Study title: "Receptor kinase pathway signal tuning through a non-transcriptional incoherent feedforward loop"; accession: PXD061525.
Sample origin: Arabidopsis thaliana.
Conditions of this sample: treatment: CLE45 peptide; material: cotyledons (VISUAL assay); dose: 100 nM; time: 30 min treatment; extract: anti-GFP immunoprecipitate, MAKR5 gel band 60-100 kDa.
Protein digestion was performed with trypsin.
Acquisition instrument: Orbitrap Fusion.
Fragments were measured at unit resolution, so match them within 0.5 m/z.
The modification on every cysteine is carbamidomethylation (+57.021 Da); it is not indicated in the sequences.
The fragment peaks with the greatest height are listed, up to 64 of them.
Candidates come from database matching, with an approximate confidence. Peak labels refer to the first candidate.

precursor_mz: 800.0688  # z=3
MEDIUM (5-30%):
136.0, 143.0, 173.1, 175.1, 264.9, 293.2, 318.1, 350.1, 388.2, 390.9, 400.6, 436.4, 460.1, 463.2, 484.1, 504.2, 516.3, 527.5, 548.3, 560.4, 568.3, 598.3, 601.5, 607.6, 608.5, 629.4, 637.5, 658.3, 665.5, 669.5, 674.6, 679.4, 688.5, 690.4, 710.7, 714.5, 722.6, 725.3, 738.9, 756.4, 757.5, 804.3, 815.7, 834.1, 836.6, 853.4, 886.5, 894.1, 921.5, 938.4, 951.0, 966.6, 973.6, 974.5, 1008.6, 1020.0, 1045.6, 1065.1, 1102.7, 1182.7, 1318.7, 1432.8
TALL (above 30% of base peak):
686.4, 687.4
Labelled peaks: 175.1 y(1) +R, 388.2 y(3) +NV, 516.3 y(4) +Q, 629.4 y(5) +L, 686.4 y(6) +G, 886.5 y(8) +SI, 973.6 y(9) +S, 1102.7 y(10) +E, 1318.7 y(12) +TD, 1432.8 y(13) +N, 293.2 b(2) +YE, 350.1 b(3) +G, 463.2 b(4) +I, 853.4 b(7) +LYN, 966.6 b(8) +I, 548.3 a(5), 687.4 y(6) 13C, 974.5 y(9) 13C
What it could be: {"YEGILYNINTDESSIGLQNVR": "confident"}
Calculated monoisotopic mass: 2397.1812 Da
Error: +1.4 ppm
Cleavages seen: 14 of 20
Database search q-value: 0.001
Measured neutral mass: 2397.185 Da